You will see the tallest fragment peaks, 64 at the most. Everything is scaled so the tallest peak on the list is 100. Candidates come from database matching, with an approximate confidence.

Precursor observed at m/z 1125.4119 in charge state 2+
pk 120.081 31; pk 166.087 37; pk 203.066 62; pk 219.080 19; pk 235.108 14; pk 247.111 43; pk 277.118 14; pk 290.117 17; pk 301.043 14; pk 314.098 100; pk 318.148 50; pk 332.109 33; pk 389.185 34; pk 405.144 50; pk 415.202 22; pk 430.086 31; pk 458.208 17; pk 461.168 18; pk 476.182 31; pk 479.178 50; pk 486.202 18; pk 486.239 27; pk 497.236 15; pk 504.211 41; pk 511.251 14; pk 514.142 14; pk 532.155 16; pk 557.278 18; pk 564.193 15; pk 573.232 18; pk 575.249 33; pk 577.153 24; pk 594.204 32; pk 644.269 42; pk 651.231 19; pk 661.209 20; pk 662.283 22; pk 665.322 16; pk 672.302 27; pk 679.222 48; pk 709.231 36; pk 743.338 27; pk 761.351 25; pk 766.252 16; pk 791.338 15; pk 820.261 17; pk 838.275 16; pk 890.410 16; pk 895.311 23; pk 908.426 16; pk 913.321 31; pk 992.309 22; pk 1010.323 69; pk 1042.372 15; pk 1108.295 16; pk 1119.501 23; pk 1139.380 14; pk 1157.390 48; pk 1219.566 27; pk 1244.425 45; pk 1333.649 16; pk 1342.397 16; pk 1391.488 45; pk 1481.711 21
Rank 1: VM(+15.99)AADASVFSFGDEDDFES(+79.97)D, 0.99
Mods: oxidation on M2 and phosphorylation on S19; Elemental formula: C92H129N20O42PS; Calculated mass: 2248.8032 Da; Source protein: Phosphatidylinositol 3,4,5-trisphosphate 3-phosphatase and protein-tyrosine-phosphatase PTEN2A (PTEN2A, Q9LT75); Residues: 592-611; Precursor neutral mass: 2248.809 Da
Explained peaks: 301.043 -> y2, 430.086 -> y3, 577.153 -> y4, 1108.295 -> y9, 1342.397 -> y11, 247.111 -> b2, 318.148 -> b3, 389.185 -> b4, 504.211 -> b5, 575.249 -> b6, 662.283 -> b7, 761.351 -> b8, 908.426 -> b9, 203.066 -> y2-H3PO4, 332.109 -> y3-H3PO4, 479.178 -> y4-H3PO4, 594.204 -> y5-H3PO4, 709.231 -> y6-H3PO4, 838.275 -> y7-H3PO4, 1010.323 -> y9-H3PO4, 1157.390 -> y10-H3PO4, 1244.425 -> y11-H3PO4, 1391.488 -> y12-H3PO4, 486.202 -> b5-H2O, 511.251 -> b6-CH4SO, 644.269 -> b7-H2O, 743.338 -> b8-H2O, 890.410 -> b9-H2O, 219.080 -> int. M(+15.99)A, 235.108 -> int. FS, 277.118 -> int. FE, 290.117 -> int. M(+15.99)AA, 405.144 -> int. M(+15.99)AAD, 120.081 -> immonium F

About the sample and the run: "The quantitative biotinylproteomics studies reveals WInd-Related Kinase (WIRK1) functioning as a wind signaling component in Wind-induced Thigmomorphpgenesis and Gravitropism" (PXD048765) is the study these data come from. The material is from Arabidopsis thaliana. Sample details: material: aerial parts; treatment: wind 4 m/s for 5 min; genotype: MKK1-TurboID transgenic. Run on Orbitrap Fusion Lumos.